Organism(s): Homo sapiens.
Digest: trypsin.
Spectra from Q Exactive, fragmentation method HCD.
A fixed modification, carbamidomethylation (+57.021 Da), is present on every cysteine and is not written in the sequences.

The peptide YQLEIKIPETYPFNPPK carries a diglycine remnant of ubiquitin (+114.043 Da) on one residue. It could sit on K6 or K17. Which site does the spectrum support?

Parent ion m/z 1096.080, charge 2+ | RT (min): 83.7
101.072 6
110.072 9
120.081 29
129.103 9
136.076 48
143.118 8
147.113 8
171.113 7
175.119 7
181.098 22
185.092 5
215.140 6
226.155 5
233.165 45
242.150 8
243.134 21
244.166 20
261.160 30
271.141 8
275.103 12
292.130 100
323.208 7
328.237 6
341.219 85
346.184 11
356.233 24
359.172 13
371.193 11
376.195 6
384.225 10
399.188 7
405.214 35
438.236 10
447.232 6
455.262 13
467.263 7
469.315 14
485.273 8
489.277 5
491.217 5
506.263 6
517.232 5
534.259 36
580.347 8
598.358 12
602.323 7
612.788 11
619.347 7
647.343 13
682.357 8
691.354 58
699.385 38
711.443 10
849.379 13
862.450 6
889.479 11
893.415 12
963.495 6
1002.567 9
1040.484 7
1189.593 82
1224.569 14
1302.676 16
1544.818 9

K6 is the modified position, so the peptide reads YQLEIK[GG]IPETYPFNPPK. Compatible with y3+ at 341.219, y6+ at 699.385 and y10+ at 1189.593: K6. Not compatible: K17.

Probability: 99%
Matched peaks: 101.072: immonium Q; 120.081: immonium F; 129.103: y1-H2O+; 136.076: immonium Y; 147.113: y1+; 215.140: int(LE-CO); 226.155: y2-H2O+; 242.150: int(QL); 243.134: int(LE); 244.166: y2+; 275.103: b2-NH3+; 292.130: b2+; 323.208: y3-H2O+; 328.237: int(IK[GG]-CO); 341.219: y3+; 356.233: int(IK[GG]); 359.172: int(PFN); 371.193: int(QLE); 405.214: b3+; 438.236: y4-NH3+; 455.262: y4+; 467.263: int(EIK[GG]-H2O); 469.315: int(IK[GG]I); 485.273: int(EIK[GG]); 491.217: int(PETY); 506.263: a4+; 517.232: b4-NH3+; 534.259: b4+; 598.358: int(LEIK[GG]); 619.347: a5+; 647.343: b5+; 682.357: y6-NH3+; 699.385: y6+; 862.450: y7+; 889.479: b6+; 963.495: y8+; 1002.567: b7+; 1189.593: y10+; 1302.676: y11+; 1544.818: y12+